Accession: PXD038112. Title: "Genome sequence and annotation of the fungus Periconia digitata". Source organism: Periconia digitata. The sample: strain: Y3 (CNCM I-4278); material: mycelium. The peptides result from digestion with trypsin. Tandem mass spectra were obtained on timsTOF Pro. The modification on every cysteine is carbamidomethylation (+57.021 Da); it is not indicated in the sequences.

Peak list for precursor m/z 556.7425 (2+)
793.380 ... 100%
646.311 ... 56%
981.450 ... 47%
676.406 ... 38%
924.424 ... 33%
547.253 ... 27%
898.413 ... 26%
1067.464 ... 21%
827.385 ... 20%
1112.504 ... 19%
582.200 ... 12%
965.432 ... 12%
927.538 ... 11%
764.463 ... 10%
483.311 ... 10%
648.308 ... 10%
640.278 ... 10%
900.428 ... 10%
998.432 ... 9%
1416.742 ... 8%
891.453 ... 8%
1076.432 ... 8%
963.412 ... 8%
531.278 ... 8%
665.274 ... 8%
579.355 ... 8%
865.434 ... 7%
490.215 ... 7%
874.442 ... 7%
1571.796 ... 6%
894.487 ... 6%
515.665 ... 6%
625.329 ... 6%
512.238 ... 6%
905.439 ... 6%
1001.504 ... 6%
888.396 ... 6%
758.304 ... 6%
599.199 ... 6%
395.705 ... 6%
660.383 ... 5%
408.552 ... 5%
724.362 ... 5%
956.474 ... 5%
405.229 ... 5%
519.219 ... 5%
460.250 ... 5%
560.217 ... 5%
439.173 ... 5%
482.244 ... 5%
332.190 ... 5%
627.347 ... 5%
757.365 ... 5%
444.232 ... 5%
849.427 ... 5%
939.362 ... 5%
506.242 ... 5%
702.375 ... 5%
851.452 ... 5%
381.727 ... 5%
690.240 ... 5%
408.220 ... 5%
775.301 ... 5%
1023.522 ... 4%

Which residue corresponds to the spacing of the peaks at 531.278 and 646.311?
Between the peaks lies a gap of 115.033, matching aspartate (D), for which the residue mass is 115.027.

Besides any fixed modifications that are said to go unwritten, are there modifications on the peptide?
None to report.

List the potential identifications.
MGMFDANAQK [secure]

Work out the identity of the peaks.
460.250 = y(4); 531.278 = y(5); 582.200 = b(5); 646.311 = y(6); 793.380 = y(7); 924.424 = y(8); 981.450 = y(9)

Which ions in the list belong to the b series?
b5.

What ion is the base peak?
What appears at m/z 793.380 is y(7), namely the last 7 residues (FDANAQK), charge 1+.

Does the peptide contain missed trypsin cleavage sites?
Missed sites: 0.

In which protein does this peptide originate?
PIN-like protein (PDIGIT_LOCUS9578, A0A9W4UKC4), residues 80 to 89.